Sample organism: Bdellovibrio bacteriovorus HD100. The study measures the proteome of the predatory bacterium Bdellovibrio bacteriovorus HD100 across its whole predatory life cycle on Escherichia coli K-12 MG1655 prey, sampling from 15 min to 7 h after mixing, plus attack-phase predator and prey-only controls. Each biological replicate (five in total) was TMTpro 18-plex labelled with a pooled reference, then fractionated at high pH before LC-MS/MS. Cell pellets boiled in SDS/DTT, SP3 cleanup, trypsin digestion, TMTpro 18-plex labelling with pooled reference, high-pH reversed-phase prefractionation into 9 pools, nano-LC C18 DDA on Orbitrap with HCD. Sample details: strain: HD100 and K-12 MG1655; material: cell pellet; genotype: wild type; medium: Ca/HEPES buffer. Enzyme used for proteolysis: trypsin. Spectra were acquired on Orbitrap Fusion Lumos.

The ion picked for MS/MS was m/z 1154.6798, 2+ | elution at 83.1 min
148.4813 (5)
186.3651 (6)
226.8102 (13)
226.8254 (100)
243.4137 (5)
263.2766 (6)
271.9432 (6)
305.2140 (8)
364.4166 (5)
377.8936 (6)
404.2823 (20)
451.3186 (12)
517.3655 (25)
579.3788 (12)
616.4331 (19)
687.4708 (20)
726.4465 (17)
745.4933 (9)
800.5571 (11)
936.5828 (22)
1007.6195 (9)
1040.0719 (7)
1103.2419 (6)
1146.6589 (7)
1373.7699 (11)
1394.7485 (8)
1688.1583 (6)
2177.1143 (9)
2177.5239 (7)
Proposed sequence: [TMTpro]-VIVAINSDANAPIFQK[TMTpro] - 0.99
Modifications: a TMTpro tag on the N-terminus and a TMTpro tag on K16
Molecular formula: C93[13C]14H176N22[15N]4O29
Precursor mass error: +0.1 ppm
Matched intensity: 46%
From protein: Electron transfer flavoprotein subunit alpha (etfA, Q6MRQ3)
Organism: Bdellovibrio bacteriovorus
Measured neutral mass: 2307.345 Da
Fragment ions: intact tag at 305.2140; b1 at 404.2823; y1 at 451.3186; b2 at 517.3655; y2 at 579.3788; b3 at 616.4331; b4 at 687.4708; y3 at 726.4465; b5 at 800.5571; y5 at 936.5828; y6 at 1007.6195; y10 at 1394.7485